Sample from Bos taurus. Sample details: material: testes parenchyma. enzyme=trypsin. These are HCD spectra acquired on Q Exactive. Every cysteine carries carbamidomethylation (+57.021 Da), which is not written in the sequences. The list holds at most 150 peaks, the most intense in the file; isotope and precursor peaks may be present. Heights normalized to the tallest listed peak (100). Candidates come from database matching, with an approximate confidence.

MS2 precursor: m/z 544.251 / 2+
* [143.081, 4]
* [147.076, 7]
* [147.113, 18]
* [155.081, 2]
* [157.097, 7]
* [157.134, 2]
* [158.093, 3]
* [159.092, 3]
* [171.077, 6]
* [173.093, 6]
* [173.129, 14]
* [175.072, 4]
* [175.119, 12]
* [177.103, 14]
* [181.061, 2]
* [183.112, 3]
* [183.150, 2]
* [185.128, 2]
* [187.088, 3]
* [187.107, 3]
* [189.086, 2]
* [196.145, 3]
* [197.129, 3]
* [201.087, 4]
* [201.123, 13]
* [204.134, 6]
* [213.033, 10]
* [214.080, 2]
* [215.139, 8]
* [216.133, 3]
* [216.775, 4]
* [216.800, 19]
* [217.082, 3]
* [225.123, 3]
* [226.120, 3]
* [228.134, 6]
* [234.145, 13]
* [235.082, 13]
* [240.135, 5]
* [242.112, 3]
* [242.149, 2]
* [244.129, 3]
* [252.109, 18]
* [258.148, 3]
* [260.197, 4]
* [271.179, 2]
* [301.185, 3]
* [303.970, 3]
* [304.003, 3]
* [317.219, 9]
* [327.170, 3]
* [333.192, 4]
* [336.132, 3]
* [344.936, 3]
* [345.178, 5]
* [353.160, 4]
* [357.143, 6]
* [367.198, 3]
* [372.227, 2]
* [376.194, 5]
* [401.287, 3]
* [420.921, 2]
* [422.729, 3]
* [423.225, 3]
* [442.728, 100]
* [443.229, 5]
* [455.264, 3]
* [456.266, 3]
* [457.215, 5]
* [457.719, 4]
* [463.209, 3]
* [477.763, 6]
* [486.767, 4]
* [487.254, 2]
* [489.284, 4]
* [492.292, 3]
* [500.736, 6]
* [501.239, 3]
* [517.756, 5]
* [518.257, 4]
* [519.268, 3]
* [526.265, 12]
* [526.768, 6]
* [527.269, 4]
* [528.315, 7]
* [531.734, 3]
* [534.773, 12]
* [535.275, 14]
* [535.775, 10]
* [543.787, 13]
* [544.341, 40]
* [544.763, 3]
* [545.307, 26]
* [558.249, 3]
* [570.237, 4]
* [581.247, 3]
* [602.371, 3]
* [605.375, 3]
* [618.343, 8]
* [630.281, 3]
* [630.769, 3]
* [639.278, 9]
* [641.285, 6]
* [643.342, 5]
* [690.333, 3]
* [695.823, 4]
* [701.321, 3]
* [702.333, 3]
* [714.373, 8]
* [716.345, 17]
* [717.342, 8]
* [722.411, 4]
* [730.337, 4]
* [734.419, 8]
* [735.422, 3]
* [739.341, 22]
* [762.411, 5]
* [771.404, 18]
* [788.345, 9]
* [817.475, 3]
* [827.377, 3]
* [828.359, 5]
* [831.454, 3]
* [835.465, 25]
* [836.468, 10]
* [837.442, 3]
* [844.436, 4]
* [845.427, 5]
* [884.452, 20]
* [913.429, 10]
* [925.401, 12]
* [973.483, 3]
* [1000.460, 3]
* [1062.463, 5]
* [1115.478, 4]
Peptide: SSGAEHWWK
How sure: 0.90
Molecular formula: C50H66N14O14; Calculated monoisotopic mass: 1086.4883 Da; Share of listed intensity explained: 8%; Bonds covered: 5 of 8; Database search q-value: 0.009; Source protein: Importin 9 (IPO9, G5E567); Protein positions: 436-444; Organism: Bos taurus; Precursor neutral mass: 1086.487 Da; Order not fixed by the main ion series: G3-H6
Explained peaks:
y1	147.113
y2	333.192
y3	519.268
y7	913.429
y7 2+	457.215
y8	1000.460
y8 2+	500.736
b2	175.072
b3-H2O	214.080
a2	147.076
imm. W	159.092
y7 2+ isotope	457.719
y8 2+ isotope	501.239